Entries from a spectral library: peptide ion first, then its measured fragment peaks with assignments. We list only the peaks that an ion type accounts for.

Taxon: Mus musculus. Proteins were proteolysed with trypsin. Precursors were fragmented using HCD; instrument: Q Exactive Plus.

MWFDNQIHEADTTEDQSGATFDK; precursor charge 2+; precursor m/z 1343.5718
243.108  6 = internal NQ
262.139  27 = y(2)
290.132  31 = a(2)
318.127  31 = b(2)
356.195  4 = internal NQI
358.133  5 = internal DNQ
364.152  6 = internal TFD
409.207  43 = y(3)
505.203  13 = internal FDNQ
510.254  53 = y(4)
580.228  5 = b(4)
581.295  15 = y(5)
638.316  40 = y(6)
694.267  7 = b(5)
725.346  32 = y(7)
805.301  20 = b(6)-NH3
822.323  32 = b(6)
835.394  7 = y(8)-H2O
836.378  34 = y(8)-NH3
853.404  41 = y(8)
917.390  6 = b(15)^2
918.382  17 = b(7)-NH3
935.411  13 = b(7)
951.422  5 = y(9)-NH3
968.424  29 = y(9)
1044.468  21 = a(8)
1053.962  21 = y(19)^2
1072.472  43 = b(8)
1079.468  5 = y(10)-H2O
1097.486  16 = y(10)
1111.480  19 = y(20)^2
1175.993  4 = y(21)-H2O^2
1176.512  5 = y(21)-NH3^2
1184.487  6 = b(9)-NH3
1185.013  13 = y(21)^2
1198.521  19 = y(11)
1201.497  47 = b(9)
1269.554  6 = y(22)-NH3^2
1272.549  25 = b(10)
1281.568  5 = y(12)-H2O
1299.566  45 = y(12)
1334.568  19 = p-H2O^2
1335.064  33 = p-NH3^2
1387.560  35 = b(11)
1414.587  30 = y(13)
1485.633  58 = y(14)
1596.653  12 = y(15)-H2O
1614.684  42 = y(15)
1718.731  16 = b(14)
1733.712  22 = y(16)-H2O
1751.738  100 = y(16)
1833.705  26 = b(15)
1864.824  26 = y(17)
1961.805  17 = b(16)
2176.870  7 = b(19)
2277.948  5 = b(20)
Estimated probability: 99%